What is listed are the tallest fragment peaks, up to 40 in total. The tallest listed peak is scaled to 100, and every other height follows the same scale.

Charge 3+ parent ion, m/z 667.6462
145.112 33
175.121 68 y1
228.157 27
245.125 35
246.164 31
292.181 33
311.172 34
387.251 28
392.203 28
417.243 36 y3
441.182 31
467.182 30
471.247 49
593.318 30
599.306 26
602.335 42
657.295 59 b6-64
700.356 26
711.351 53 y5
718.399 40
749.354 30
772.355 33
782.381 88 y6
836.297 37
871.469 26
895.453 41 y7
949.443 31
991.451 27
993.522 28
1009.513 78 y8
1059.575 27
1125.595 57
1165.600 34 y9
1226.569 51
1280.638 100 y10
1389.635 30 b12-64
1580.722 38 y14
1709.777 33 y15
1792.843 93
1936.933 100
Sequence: [iTRAQ4plex]-M[Oxidation]EGGADDRNIAYMIER
Probability correct: 0.99
Alternatives: none close
Theoretical neutral mass: 1999.9213 Da | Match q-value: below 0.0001 | Measured neutral mass: 1999.917 Da | Stretches of unproven order: G3-D6, Y12-M13, I14-E15

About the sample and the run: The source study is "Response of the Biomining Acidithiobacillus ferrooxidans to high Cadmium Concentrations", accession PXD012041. Sampled organism(s): Acidithiobacillus ferrooxidans ATCC 53993. Recorded for this sample: strain: ATCC 53993; material: cells; itraq mix: control (114), adapted to 100 mM CdSO4 (115), 60 min shock in 75 mM CdSO4 (116). Digestion enzyme: trypsin. Instrument of acquisition: TripleTOF 5600.